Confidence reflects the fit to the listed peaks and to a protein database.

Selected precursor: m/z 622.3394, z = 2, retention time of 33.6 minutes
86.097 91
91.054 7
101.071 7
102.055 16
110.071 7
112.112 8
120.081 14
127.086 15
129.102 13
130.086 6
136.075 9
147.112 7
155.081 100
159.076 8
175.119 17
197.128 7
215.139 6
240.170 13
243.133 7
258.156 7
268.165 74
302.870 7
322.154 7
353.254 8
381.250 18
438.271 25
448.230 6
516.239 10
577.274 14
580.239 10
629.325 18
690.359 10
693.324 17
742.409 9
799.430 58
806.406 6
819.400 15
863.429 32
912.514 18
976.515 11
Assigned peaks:
175.119  y1 +R
322.154  y2 +M(+15.99)
580.239  y4 +EE
693.324  y5 +L
806.406  y6 +L
863.429  y7 +G
976.515  y8 +L
155.081  b2 +(+26.02)-AG
268.165  b3 +L
381.250  b4 +L
438.271  b5 +G
258.156  y2-CH4SO
516.239  y4-CH4SO
629.325  y5-CH4SO
742.409  y6-CH4SO
799.430  y7-CH4SO
912.514  y8-CH4SO
127.086  a2
240.170  a3
353.254  a4
215.139  int. LE-CO
243.133  int. LE
86.097  imm L/I
102.055  imm E
Best hit: (+26.02)-AGLLGLLEEM(+15.99)R - strong, 90%
Mass error: +0.0 ppm; Share of listed intensity explained: 80%; Residues the ladder does not order: A1-G2

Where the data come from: The sample is from Mus musculus. Sample details: genotype: wild type; treatment: IgG control pull-down. Enzyme used for proteolysis: trypsin. Measured on Q Exactive (HCD).